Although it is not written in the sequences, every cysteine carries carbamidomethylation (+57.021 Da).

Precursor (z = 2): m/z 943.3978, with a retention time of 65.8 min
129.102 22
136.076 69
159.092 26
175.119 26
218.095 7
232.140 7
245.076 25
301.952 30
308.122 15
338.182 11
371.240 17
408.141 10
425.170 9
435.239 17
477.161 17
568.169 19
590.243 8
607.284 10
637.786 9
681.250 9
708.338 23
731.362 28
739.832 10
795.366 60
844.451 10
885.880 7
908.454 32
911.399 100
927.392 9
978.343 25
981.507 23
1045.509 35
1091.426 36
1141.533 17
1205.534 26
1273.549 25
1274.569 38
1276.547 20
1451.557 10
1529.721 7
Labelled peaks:
- precursor-CH4SO++, 911.399
- imm Y, 136.076
- y7, 795.366
- b8, 1091.426
- y9, 1045.509
- y8, 908.454
- y7-CH4SO, 731.362
- y1, 175.119
- y10, 1205.534
- b7, 978.343
- b2, 245.076
- y9-CH4SO, 981.507
- y6, 708.338
- b4, 568.169
- y3-CH4SO, 371.240
- y3, 435.239
- HLS internal, 338.182
- y5, 607.284
- y8-CH4SO, 844.451
- b3, 408.141
- y12++, 739.832
- b12, 1451.557
- b5, 681.250
- y14++, 885.880
Putative IDs:
* DEYCLCHLSTGDM[Oxidation]LR, probability 0.99
Modified residues: oxidation on M13
Elemental formula: C76H120N22O28S3
Theoretical neutral mass: 1884.7805 Da
Error: +0.3 ppm
Share of listed intensity explained: 71%
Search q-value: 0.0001
Order taken from the database: G11-D12, M13-L14

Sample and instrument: The biological source of the sample is Arabidopsis thaliana. The sample: strain: Columbia-0; genotype: wild type. The digestion used trypsin. Spectra were recorded on Q Exactive HF using HCD fragmentation.